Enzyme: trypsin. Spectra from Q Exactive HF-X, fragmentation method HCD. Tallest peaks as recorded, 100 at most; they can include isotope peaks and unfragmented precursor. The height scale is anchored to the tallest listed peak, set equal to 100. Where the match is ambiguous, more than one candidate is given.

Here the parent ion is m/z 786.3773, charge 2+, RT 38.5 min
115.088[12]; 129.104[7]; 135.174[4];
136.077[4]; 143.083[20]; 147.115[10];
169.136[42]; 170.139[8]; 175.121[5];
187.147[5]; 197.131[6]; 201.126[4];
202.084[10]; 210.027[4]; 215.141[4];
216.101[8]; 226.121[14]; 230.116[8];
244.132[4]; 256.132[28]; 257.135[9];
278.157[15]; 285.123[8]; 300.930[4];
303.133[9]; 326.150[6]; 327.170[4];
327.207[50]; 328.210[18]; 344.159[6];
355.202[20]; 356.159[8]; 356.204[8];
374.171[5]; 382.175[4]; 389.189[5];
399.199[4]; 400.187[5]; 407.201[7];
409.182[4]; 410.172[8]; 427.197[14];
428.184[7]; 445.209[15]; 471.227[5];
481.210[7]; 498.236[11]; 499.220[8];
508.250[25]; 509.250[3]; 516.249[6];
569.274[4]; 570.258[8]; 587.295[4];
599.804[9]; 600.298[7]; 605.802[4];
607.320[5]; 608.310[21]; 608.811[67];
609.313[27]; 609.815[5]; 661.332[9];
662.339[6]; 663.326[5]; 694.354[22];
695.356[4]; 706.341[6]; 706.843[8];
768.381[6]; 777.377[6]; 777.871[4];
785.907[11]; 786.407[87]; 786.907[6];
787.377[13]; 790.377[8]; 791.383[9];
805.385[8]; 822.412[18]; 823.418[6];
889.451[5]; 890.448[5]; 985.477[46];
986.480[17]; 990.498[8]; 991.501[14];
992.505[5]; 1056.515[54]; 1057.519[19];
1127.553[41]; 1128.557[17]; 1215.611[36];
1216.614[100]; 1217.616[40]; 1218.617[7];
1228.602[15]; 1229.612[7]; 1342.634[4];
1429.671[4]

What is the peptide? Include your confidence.
AASNTAAYQSVTEMK
Chance of being right: 90%

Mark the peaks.
y9 (1056.515), y8 (985.477), y10 (1127.553), y4 (508.250), y6 (694.354), b2 (143.083), y9 iso1 (1057.519), y7 (822.412), y8 iso1 (986.480), y10 iso1 (1128.557), y11 (1228.602), y2 (278.157), b5 (445.209), b5-H2O (427.197), int. TAA-H2O (226.121), a2 (115.088), b6-H2O (498.236), y1 (147.115), int. SNT (303.133), b3 (230.116), int. SNT-H2O (285.123), b7-NH3 (570.258), y7-NH3 (805.385), b6-NH3 (499.220), y13-H2O(2+) iso1 (706.843), b5-NH3 (428.184), y1-H2O (129.104), y11 iso1 (1229.612), y3 (407.201), parent-H2O(2+) (777.377), b4-H2O (326.150), b6 (516.249), y7 iso1 (823.418), y13-H2O(2+) (706.341), b4 (344.159), y5 (607.320), y3-H2O (389.189), int. ASNT (374.171), immonium Y (136.077), b7-H2O (569.274), int. TAA (244.132), y6 iso1 (695.356), y13 (1429.671), y11-H2O(2+) (605.802), y4 iso1 (509.250)
Probable second peptide in the scan: TGPVPQTVEGAESAAR, charge 2, m/z 785.41; its peaks: y1 (175.121), b3 (256.132), b4 (355.202), y7 (661.332), y8 (790.377), y9 (889.451), y10 (990.498), y12 (1215.611)